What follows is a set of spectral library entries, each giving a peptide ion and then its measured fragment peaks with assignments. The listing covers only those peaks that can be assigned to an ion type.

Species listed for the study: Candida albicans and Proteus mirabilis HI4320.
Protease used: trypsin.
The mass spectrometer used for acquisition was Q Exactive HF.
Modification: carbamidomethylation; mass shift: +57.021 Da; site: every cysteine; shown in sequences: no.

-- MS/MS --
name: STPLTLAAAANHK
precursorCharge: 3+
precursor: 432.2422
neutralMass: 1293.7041
质荷比 & 相对强度 & 归属 \\
129.102 & 100 & y1-H2O \\
161.092 & 64 & a2 \\
147.113 & 60 & y1 \\
130.087 & 55 & y1-NH3 \\
611.328 & 41 & y6 \\
540.287 & 38 & y5 \\
266.161 & 34 & y2-H2O \\
398.216 & 33 & y3 \\
189.087 & 32 & b2 \\
284.172 & 31 & y2 \\
469.253 & 27 & y4 \\
682.368 & 27 & y7 \\
381.185 & 21 & y3-NH3 \\
Confidence: firm, 99%